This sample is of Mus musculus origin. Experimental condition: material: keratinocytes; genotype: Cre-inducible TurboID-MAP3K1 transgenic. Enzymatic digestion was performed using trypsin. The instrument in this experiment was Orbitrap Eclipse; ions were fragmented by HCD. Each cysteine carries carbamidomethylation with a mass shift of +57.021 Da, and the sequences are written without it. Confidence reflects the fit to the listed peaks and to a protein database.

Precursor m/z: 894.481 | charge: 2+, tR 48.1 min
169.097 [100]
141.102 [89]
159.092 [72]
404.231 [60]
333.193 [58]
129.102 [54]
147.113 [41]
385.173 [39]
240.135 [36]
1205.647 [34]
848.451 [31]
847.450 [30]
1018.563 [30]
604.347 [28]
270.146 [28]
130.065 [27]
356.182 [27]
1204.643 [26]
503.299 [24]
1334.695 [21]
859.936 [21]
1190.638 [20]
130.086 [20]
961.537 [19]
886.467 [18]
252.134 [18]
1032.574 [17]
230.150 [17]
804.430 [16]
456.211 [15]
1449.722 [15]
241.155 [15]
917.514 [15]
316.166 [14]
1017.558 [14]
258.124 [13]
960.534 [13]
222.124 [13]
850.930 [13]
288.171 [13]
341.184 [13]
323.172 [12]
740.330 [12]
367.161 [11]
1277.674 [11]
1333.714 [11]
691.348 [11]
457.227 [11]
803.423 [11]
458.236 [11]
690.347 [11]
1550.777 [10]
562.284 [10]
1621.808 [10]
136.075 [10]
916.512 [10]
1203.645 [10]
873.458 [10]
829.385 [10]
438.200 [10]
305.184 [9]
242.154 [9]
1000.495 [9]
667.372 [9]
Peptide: [Formyl]-VLDTKWTLLQEQGTK (good)
Modified residues: formylation on the N-terminus; Intensity explained: 23%; Cleavages seen: 11 of 14; Observed mass: 1786.947 Da; Residues whose order the peaks leave open: V1-L2, E11-Q12, G13-T14
What each peak is: imm W = 159.09, y1-H2O = 129.10, y1 = 147.11, b3 = 356.18, y1-NH3 = 130.09, y2-H2O = 230.15, b2 = 241.16, y9 = 1017.56, b4 = 457.23, y7 = 803.42, y6 = 690.35, y5 = 562.28, y8 = 916.51, y10 = 1203.65, y3 = 305.18